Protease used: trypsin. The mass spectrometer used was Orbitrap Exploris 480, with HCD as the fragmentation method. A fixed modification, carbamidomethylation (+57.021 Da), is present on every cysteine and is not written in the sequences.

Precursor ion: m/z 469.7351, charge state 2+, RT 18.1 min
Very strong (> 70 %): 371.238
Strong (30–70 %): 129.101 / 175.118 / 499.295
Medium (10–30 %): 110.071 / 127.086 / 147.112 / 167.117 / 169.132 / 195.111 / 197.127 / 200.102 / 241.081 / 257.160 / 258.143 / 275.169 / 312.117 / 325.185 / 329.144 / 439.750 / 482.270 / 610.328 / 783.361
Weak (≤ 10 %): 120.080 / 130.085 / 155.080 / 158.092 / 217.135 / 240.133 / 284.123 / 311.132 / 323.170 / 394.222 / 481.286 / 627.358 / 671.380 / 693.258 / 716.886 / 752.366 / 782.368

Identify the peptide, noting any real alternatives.
  (-17.03)-QEAQQPVR (prob. 99%)

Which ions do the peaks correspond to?
y1 at 175.118; y3 at 371.238; y4 at 499.295; y5 at 627.358; b2 at 241.081; b3 at 312.117; y1-17 at 158.092; y2-17 at 257.160; y4-18 at 481.286; y4-17 at 482.270; y5-17 at 610.328; a3 at 284.123; int PV-28 at 169.132; int PV at 197.127; int AQ at 200.102; int EAQ-18 at 311.132; int QPV at 325.185; int EAQ at 329.144

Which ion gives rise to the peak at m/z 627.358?
m/z 627.358 corresponds to y5, i.e. the last 5 residues (QQPVR), charge 1+.

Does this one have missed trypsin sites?
No.

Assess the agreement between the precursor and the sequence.
Compared with the calculated m/z (469.7381), the error amounts to -6.5 ppm.

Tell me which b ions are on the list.
b2 and b3.